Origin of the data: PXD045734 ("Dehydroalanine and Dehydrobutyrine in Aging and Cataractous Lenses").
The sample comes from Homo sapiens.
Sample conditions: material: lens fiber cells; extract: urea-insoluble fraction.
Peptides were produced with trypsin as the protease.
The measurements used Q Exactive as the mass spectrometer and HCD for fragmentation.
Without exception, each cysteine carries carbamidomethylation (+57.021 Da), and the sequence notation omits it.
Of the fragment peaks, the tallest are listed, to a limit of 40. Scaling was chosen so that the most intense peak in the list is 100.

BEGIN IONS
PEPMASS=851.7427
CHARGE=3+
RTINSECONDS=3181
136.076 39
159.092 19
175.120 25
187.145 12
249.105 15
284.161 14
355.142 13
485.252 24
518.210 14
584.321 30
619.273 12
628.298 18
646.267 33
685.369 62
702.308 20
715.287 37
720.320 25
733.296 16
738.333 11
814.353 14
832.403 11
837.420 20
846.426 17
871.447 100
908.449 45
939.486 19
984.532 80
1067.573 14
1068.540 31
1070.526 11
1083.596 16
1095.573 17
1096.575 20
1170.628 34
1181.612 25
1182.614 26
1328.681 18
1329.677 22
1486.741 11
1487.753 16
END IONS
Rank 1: YN[Deamidated]GSLTTPPCYQSVLWTVFYR
Estimated probability: 85%
Mods: deamidation on N2
Formula: C119H169N27O34S
Monoisotopic mass: 2552.2046 Da
Backbone bonds with an ion: 9 of 20
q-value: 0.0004
Protein match: Carbonic anhydrase 14 (CA14, Q9ULX7)
Residues: 212-232
Taxon: Homo sapiens
Order not fixed by the main ion series: Y1-T7, P8-Q12, F19-Y20
Fragment assignments:
mz,ion
871.45,y6
984.53,y7
685.37,y5
908.45,y14++
136.08,immonium Y
1170.63,y9
646.27,internal PPCYQ
584.32,y4
720.32,b7-H2O
175.12,y1
485.25,y3
159.09,immonium W
733.30,internal PPCYQS
1083.60,y8
518.21,internal PPCY
355.14,internal PPC
619.27,b6-H2O
738.33,b7